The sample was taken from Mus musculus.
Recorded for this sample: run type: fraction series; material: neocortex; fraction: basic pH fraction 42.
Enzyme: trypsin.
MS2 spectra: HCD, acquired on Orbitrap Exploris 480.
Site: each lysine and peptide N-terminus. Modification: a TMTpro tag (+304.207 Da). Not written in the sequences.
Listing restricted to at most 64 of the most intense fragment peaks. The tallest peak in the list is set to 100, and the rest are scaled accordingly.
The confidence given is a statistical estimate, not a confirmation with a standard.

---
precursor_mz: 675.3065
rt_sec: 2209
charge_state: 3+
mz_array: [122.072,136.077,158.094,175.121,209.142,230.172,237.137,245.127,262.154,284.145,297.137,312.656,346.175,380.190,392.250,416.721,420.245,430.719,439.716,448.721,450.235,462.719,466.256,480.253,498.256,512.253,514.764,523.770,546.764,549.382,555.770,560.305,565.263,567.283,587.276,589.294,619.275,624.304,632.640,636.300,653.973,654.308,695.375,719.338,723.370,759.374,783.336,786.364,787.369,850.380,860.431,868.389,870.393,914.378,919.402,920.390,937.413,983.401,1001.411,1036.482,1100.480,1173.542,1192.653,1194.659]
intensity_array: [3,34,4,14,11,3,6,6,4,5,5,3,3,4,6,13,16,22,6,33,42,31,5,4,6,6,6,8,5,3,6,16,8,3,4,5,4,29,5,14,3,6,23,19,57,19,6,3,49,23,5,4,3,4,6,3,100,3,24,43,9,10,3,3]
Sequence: DM(+15.99)GYHVSMM(+15.99)ADSTSR, 95%
PTMs: oxidation on M2 and oxidation on M9
Monoisotopic mass: 2022.8770 Da
Error: +10.2 ppm
Bond coverage: 13 of 14
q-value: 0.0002
Species: Mus musculus
Order taken from the database: S12-T13
Peak annotations: 136.077 -> Y immonium; 158.094 -> y1-NH3; 175.121 -> y1; 245.127 -> y2-NH3; 262.154 -> y2; 346.175 -> y3-NH3; 392.250 -> a1; 420.245 -> b1; 450.235 -> y4; 462.719 -> b5^2+; 512.253 -> b6^2+; 546.764 -> b7-H2O^2+; 555.770 -> b7^2+; 560.305 -> b3-CH4SO; 565.263 -> y5; 567.283 -> b2; 587.276 -> y11-CH4SO^2+; 619.275 -> y11^2+; 624.304 -> b3; 636.300 -> y6; 653.973 -> parent-CH4SO^3+; 654.308 -> parent-CH4SO^3+ isotope; 719.338 -> y7-CH4SO; 723.370 -> b4-CH4SO; 759.374 -> a4; 783.336 -> y7; 787.369 -> b4; 850.380 -> y8-CH4SO; 860.431 -> b5-CH4SO; 914.378 -> y8; 937.413 -> y9-CH4SO; 983.401 -> y9-H2O; 1001.411 -> y9; 1036.482 -> y10-CH4SO; 1100.480 -> y10; 1173.542 -> y11-CH4SO